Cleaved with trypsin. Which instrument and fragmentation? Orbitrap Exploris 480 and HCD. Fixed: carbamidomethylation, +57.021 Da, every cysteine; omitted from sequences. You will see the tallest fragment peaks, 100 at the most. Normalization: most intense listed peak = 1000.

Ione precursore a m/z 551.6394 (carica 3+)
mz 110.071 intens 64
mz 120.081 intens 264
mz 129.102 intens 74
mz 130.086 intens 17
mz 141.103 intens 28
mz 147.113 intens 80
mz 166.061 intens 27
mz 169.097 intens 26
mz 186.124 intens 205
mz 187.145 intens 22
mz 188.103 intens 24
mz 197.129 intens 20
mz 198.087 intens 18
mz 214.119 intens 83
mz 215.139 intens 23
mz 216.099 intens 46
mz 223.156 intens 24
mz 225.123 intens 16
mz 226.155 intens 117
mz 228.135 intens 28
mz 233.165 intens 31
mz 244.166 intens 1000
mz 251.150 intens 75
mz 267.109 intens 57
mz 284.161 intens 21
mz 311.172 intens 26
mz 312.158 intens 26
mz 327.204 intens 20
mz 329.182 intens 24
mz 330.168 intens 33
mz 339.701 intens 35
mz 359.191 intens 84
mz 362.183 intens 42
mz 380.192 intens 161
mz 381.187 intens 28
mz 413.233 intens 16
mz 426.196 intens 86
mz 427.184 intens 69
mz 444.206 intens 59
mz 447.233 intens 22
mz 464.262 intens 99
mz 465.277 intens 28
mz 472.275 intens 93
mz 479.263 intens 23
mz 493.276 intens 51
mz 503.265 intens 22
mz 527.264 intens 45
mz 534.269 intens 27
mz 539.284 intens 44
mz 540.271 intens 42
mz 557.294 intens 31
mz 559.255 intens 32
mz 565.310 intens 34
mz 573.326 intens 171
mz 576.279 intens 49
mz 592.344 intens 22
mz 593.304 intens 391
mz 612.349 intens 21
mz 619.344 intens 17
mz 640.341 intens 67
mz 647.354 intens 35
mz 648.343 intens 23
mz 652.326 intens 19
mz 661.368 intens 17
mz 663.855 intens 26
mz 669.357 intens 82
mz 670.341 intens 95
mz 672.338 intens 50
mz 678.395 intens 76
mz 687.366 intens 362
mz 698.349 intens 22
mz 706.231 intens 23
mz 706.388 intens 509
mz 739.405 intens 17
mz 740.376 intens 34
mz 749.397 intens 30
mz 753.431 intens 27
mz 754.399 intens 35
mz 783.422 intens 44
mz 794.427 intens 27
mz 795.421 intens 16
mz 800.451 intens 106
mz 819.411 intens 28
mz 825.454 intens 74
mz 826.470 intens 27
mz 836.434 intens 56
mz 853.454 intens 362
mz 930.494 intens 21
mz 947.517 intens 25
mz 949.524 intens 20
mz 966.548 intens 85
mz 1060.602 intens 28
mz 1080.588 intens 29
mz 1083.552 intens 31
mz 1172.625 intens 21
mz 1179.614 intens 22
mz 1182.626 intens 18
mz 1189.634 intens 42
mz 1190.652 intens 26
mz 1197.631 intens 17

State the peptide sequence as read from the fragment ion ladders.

For the precursor at m/z 551.6394 in charge state 3+, the neutral mass is 1651.896 Da.

In the y series, reading runs from the C-terminus and begins at water plus a proton (19.018):
y1 147.113: +128.095 = K
y2 244.166: +97.053 = P
y3 359.191: +115.025 = D
y4 472.275: +113.084 = L/I
y5 573.326: +101.051 = T
y6 687.366: +114.040 = N
y7 800.451: +113.085 = L/I
y8 947.517: +147.066 = F
y9 1060.602: +113.085 = L/I
y10 1189.634: +129.032 = E
What is left from the last y ion to MH+: 463.27 = a gap (residues unknown)

b-ion series, N-terminus onward, starting at 1.007 (a proton):
b2 214.119: +213.112 = a mass that would fit G + R, or N + V
b3 327.204: +113.085 = L/I
b4 464.262: +137.058 = H
b5 593.304: +129.042 = E
b6 706.388: +113.084 = L/I
b7 853.454: +147.066 = F
b8 966.548: +113.094 = L/I
b9 1080.588: +114.040 = N

Reading, N- to C-terminus: [gap 213.112]LHELFLNTLDPK (unresolved stretches are given as masses). L stands for leucine or isoleucine, which have the same mass.

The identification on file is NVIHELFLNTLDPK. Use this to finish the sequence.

Gap 213.112 -> NV (213.111)
Its calculated mass is 1651.893 Da, and the precursor gives 1651.896.

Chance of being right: 0.99
Fragment annotation:
147.11 y1
244.17 y2
359.19 y3
472.28 y4
573.33 y5
687.37 y6
800.45 y7
947.52 y8
1060.60 y9
1189.63 y10
663.86 y11++
214.12 b2
327.20 b3
464.26 b4
593.30 b5
706.39 b6
853.45 b7
966.55 b8
1080.59 b9
129.10 y1-H2O
130.09 y1-NH3
226.16 y2-H2O
669.36 y6-H2O
670.34 y6-NH3
783.42 y7-NH3
930.49 y8-NH3
1172.63 y10-NH3
447.23 b4-NH3
576.28 b5-NH3
836.43 b7-NH3
186.12 a2
565.31 a5
678.40 a6
187.15 int(TL-CO)
188.10 int(NT-CO)
197.13 int(TL-H2O)
198.09 int(NT-H2O)
215.14 int(TL)
216.10 int(NT)
223.16 int(IH-CO)
228.14 int(LN)
251.15 int(IH)
267.11 int(HE)
311.17 int(LNT-H2O)
312.16 int(TLD-H2O)
329.18 int(LNT)
330.17 int(TLD)
362.18 int(IHE-H2O)
380.19 int(IHE)
444.21 int(NTLD)
479.26 int(VIHE)
493.28 int(IHEL)
527.26 int(HELF)
110.07 imm. H
120.08 imm. F